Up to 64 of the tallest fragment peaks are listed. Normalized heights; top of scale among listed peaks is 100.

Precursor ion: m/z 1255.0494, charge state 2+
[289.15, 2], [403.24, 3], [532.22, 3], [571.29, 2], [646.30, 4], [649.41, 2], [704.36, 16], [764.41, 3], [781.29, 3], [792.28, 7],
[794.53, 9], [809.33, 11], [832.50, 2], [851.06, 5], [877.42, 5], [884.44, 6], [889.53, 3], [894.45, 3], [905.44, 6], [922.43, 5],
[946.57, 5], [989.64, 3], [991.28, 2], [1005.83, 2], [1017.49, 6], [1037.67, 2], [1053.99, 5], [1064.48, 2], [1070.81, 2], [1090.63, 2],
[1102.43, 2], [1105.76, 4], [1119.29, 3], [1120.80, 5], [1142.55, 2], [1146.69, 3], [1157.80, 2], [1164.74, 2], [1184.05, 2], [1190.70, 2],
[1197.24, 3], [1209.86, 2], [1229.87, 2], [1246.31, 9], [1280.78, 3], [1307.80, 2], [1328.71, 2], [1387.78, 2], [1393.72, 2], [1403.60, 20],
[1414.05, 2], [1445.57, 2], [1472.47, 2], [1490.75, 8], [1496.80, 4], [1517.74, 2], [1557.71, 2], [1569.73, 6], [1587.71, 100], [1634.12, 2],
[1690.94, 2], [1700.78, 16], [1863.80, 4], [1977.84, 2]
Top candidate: C[+57.0215]LEENYLPSPC[+57.0215]EAGGKPC[+57.0215]SAGGR [0.99]
Mods: carbamidomethylation on C1, carbamidomethylation on C11 and carbamidomethylation on C18; Molecular formula: C102H161N31O37S3; Monoisotopic mass: 2508.0832 Da; Intensity explained: 74%; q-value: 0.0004; Taxon: Pogona vitticeps; Observed mass: 2508.084 Da; Residues whose order the peaks leave open: C1-E3, P10-C11, P17-A20, G21-R23
Explained peaks: 289.15: y3 | 704.36: y7 | 832.50: y8 | 889.53: y9 | 946.57: y10 | 1017.49: y11 | 1146.69: y12 | 1403.60: y14 | 1490.75: y15 | 1587.71: y16 | 794.53: y16^2 | 1700.78: y17 | 851.06: y17^2 | 1863.80: y18 | 989.64: y19^2 | 1053.99: y20^2 | 403.24: b3 | 532.22: b4 | 646.30: b5 | 809.33: b6 | 922.43: b7 | 1569.73: y16-18 | 792.28: b6-17 | 905.44: b7-17 | 781.29: a6 | 894.45: a7 | 1246.31: precursor-18^2

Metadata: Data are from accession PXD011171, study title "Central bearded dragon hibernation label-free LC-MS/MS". Derived from Pogona vitticeps. For digestion, trypsin was used. Acquisition was done on Orbitrap Fusion Lumos. Fragment masses are of low resolution, good to about 0.5 m/z.